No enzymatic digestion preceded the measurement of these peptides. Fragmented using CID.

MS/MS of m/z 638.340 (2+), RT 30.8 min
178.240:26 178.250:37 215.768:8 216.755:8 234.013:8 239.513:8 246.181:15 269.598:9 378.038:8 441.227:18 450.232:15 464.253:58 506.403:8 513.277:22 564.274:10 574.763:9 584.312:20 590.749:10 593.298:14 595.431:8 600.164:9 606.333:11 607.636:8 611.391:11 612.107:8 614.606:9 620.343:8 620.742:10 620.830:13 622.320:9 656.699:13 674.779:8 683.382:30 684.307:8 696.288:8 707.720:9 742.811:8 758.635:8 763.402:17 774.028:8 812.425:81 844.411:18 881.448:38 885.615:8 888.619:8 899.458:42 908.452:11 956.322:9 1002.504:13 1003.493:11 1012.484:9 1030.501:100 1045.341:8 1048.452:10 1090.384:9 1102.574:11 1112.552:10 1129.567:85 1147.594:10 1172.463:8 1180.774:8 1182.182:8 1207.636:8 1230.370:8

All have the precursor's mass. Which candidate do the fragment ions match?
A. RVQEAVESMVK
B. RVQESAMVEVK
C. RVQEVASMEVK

The peptide is RVQEAVESMVK (A). b and y ions matched to peaks: 12 for A, 5 for B and 7 for C.

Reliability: almost certain
What each peak is: y2 +VK = 246.181, y4 +SM = 464.253, y5 +E = 593.298, y7 +AV = 763.402, b4 = 513.277, b5 +A = 584.312, b6 +V = 683.382, b7 +E = 812.425, b8 +S = 899.458, b8^2+ = 450.232, b9 +M = 1030.501, b10 +V = 1129.567, b8-H2O = 881.448, b8-H2O^2+ = 441.227, b9-H2O = 1012.484, a9 = 1002.504